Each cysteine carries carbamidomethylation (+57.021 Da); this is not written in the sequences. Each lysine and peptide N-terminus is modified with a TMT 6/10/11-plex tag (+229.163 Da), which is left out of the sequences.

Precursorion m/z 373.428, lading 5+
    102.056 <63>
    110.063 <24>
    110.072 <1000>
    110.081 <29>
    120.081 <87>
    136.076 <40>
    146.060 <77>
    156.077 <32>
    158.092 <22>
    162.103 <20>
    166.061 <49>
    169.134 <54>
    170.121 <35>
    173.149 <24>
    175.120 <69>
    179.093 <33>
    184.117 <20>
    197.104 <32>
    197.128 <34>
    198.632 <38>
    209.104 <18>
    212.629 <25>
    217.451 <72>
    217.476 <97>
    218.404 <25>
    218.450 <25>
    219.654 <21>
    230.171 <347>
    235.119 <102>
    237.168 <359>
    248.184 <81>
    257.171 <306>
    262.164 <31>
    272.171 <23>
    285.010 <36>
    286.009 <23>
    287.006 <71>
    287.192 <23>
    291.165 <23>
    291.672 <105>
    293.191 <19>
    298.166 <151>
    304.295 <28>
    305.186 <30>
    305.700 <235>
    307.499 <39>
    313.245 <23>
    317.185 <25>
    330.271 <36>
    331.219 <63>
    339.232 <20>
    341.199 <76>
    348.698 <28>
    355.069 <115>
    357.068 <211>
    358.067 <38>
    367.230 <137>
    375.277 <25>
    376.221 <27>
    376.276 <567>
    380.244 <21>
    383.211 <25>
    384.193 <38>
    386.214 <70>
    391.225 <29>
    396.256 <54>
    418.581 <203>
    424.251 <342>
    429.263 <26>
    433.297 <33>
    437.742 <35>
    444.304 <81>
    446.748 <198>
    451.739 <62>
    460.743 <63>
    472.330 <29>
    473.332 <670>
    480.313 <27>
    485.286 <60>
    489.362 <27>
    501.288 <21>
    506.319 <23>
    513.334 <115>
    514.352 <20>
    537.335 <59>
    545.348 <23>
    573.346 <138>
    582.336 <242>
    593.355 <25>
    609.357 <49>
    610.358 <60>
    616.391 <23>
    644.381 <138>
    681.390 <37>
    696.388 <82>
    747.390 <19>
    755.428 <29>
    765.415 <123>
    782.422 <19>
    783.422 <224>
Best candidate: TLEAHKDPHK
Posterior probability: 0.99
Modifications: only the fixed ones
Formula: C75[13C]12H142N19[15N]3O22
Calculated monoisotopic mass: 1862.0983 Da
Precursor neutral mass: 1862.104 Da
Order not fixed by the main ion series: none
Peak assignments: 376.28 y1 +K, 513.33 y2 +H, 257.17 y2²⁺, 305.70 y3²⁺ +P, 331.22 b1 +T, 444.30 b2 +L, 573.35 b3 +E, 644.38 b4 +A, 391.23 b5²⁺ +H, 380.24 b6³⁺ +K, 418.58 b7³⁺ +D, 593.36 y3-NH3, 545.35 a3, 616.39 a4, 681.39 AHKD internal, 102.06 imm E, 110.07 imm H, 230.17 whole tag

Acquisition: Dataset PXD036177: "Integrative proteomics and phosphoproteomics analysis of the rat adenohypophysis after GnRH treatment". Derived from Rattus norvegicus. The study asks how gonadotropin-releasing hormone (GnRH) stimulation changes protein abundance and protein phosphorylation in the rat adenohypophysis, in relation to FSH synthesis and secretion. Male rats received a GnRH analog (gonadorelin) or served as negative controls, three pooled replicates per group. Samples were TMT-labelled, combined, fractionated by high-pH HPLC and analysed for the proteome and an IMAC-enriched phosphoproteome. Sample details: material: adenohypophysis; multiplexed conditions: negative control and GnRH (gonadorelin) treated. Digestion of the proteins employed trypsin. The spectra come from Q Exactive HF, and fragmentation was by HCD.